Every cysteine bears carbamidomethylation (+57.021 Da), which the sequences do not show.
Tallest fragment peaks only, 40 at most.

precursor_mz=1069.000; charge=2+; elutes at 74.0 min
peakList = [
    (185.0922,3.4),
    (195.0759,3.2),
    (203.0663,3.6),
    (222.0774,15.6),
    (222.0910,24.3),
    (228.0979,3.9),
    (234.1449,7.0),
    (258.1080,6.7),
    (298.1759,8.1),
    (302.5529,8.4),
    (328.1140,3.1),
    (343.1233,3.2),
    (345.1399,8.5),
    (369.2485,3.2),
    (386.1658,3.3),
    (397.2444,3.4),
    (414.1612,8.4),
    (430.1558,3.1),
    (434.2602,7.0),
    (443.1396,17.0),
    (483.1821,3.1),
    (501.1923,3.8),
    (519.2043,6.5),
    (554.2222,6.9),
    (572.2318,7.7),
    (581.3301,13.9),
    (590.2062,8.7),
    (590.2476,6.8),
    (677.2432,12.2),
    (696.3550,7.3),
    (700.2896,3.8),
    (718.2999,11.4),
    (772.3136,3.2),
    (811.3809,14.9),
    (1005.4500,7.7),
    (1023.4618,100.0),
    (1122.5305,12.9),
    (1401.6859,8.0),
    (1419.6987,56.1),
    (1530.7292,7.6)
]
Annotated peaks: int. PS (185.09), int. DS (203.07), y2 (234.14), b3 (258.11), int. PSL (298.18), int. PDD (328.11), b4 (345.14), int. PSLV (397.24), b5-H2O (414.16), y4 (434.26), int. PDDD (443.14), b6-H2O (501.19), b6 (519.20), b7-H2O (572.23), y5 (581.33), int. PDDDF (590.21), int. PDDDFS (677.24), y6 (696.36), b8-H2O (700.29), b8 (718.30), y7 (811.38), y9-H2O (1005.45), y9 (1023.46), y10 (1122.53), y13-H2O (1401.69), y13 (1419.70), y14-NH3 (1530.73)
Peptide candidates:
1) AADSSSAQPSLVPDDDFSISK | near certain, 99%
Elemental formula: C90H141N23O37
Cleavages seen: 11 of 20
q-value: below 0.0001
Residues the ladder does not order: A1-D3, A7-Q8, P9-L11, P13-D14, S18-I19, S20-K21

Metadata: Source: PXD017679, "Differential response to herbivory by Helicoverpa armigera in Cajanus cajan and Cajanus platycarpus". This sample is of Cajanus cajan origin. Protease for the digest: trypsin. Tandem mass spectra were obtained on Q Exactive HF.